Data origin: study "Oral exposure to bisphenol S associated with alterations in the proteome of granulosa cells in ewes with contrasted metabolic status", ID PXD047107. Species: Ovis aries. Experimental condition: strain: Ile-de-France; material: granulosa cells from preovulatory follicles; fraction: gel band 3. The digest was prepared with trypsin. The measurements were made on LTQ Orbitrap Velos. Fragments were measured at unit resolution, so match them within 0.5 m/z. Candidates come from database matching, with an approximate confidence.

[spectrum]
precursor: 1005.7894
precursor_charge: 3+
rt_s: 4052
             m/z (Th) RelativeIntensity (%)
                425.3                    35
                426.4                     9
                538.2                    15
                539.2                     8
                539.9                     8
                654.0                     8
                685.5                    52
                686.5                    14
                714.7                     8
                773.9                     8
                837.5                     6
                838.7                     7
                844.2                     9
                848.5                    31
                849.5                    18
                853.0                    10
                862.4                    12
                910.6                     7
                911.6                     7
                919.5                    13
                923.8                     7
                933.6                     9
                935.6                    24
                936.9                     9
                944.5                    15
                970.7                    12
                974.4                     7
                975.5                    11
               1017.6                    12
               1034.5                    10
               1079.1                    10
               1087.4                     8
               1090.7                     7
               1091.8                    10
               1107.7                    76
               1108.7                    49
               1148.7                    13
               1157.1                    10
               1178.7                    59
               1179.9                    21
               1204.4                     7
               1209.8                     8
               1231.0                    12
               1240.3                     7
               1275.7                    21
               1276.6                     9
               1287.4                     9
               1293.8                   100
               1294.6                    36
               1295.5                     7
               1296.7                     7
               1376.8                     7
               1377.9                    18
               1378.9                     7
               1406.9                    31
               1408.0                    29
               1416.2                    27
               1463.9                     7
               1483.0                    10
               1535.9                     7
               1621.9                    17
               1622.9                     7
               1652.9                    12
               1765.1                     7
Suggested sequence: QPESEDK[Carbamidomethyl]YGTTTSQLDADGSYFLYSR (0.50); QPESED[Carbamidomethyl]KYGTTTSQLDADGSYFLYSR (0.05); QPESE[Carbamidomethyl]DKYGTTTSQLDADGSYFLYSR (0.05); anything else (0.40)
These differ only in where the modification sits.
Neutral mass: 3014.346 Da
Marked peaks, taking the likeliest candidate: y3+ +YSR at 425.3, y4+ +L at 538.2, y5+ +F at 685.5, y6+ +Y at 848.5, y7+ +S at 935.6, y9+ +DG at 1107.7, y10+ +A at 1178.7, y12+ +LD at 1406.9, y14+ +SQ at 1621.9, b8+ at 1034.5, b9+ +G at 1091.8, b16++ at 919.5, b24++ at 1377.9, y8-NH3+ at 975.5, y9-NH3+ at 1090.7, b8-NH3+ at 1017.6, b12-H2O+ at 1376.8, b13-H2O+ at 1463.9, b16-H2O++ at 910.6, b11-H2O+ or y11-H2O+ at 1275.7, y11+ or b11+ at 1293.8, y3+ 13C at 426.4, y6+ 13C at 849.5, y9+ 13C at 1108.7, y10+ 13C at 1179.9, y12+ 13C at 1408.0, y14+ 13C at 1622.9